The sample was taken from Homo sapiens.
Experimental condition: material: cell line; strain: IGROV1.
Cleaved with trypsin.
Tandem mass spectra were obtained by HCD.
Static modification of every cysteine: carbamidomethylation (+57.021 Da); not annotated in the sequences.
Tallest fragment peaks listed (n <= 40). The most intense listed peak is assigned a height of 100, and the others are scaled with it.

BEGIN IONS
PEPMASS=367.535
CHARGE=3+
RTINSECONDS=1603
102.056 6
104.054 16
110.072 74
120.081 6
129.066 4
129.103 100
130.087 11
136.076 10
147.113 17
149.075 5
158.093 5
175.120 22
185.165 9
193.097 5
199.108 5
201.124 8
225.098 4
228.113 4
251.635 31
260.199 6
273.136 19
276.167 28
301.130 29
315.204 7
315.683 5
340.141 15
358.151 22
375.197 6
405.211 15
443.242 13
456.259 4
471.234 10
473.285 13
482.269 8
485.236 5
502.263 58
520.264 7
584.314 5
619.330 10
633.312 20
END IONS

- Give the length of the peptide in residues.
  9 amino acid residues.

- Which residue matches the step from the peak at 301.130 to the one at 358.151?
  With a residue mass of 57.021, glycine (G) matches the gap of 57.021.

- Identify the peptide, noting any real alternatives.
  HYGIKPETR (prob. 0.99)

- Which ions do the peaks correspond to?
  immonium E 102.06
immonium H 110.07
immonium Y 136.08
y1-NH3 158.09
y1 175.12
y4++ 251.64
a2 273.14
y2 276.17
b2 301.13
y5++ 315.68
b3-H2O 340.14
b3 358.15
y3 405.21
a4 443.24
b4 471.23
y8++ 482.27
y4-NH3 485.24
y4 502.26

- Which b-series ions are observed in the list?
  b2, b3 and b4.